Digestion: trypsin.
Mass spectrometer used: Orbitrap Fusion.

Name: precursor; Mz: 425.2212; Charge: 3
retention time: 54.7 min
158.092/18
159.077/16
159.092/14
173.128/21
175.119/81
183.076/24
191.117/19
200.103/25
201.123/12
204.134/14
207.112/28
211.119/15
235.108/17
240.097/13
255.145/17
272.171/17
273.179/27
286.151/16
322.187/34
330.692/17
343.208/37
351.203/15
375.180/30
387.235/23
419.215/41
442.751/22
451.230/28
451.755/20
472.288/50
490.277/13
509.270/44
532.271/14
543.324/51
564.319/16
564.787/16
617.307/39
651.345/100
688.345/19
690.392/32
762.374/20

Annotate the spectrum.
158.092  y1-17
175.119  y1
240.097  b2-17
273.179  y4(2+)
330.692  y5(2+)
387.235  y6(2+)
419.215  p-18(3+)
442.751  y7-18(2+)
451.755  y7(2+)
509.270  y8(2+)
564.787  y9-17(2+)

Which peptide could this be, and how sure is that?
QQDEIDRLTR - 0.99

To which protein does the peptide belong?
SlyX protein, putative (SPO0665, Q5LVN5, Ruegeria pomeroyi), residues 25 to 34.

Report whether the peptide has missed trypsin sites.
Count: 1. Location: after R7.

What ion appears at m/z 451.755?
m/z: 451.755 | Ion: y7(2+) | Description: the last 7 residues (EIDRLTR), charge 2+